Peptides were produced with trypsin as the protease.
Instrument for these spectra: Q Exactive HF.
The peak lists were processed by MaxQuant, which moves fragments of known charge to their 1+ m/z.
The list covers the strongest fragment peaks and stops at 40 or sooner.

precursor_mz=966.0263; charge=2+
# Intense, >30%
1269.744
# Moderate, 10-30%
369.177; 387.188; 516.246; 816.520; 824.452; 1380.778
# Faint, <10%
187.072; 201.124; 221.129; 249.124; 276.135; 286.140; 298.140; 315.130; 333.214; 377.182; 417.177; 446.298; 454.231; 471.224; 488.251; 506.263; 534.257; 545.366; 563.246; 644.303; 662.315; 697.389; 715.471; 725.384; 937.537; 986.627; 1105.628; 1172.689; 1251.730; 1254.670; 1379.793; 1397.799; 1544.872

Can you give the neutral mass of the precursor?
1930.038 Da [(m/z − 1.00728) × 2].

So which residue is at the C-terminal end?
Lysine, symbol K.

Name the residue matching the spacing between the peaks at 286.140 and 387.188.
Observed difference: 101.048. Matching residue: threonine (T). Residue mass: 101.048.

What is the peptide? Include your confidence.
ADVTFQPGEGITGIVLSVK, 99%

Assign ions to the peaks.
* 333.214 = y3
* 446.298 = y4
* 545.366 = y5
* 715.471 = y7
* 816.520 = y8
* 986.627 = y10
* 1172.689 = y12
* 1269.744 = y13
* 1397.799 = y14
* 1544.872 = y15
* 187.072 = b2
* 286.140 = b3
* 387.188 = b4
* 534.257 = b5
* 662.315 = b6
* 1251.730 = y13-H2O
* 1379.793 = y14-H2O
* 1380.778 = y14-NH3
* 369.177 = b4-H2O
* 516.246 = b5-H2O
* 644.303 = b6-H2O
* 506.263 = a5
* 201.124 = internal VT
* 221.129 = internal TF-CO
* 249.124 = internal TF
* 276.135 = internal FQ
* 377.182 = internal TFQ
* 454.231 = internal PGEGI

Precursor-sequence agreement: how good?
The calculated value is m/z 966.0278, and the resulting error is -1.6 ppm.

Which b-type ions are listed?
b2, b3, b4, b5 and b6.

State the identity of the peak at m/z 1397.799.
The identity of the m/z 1397.799 peak is y14: the last 14 residues (QPGEGITGIVLSVK), charge 1+.

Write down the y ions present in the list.
y3, y4, y5, y7, y8, y10, y12, y13, y14 and y15.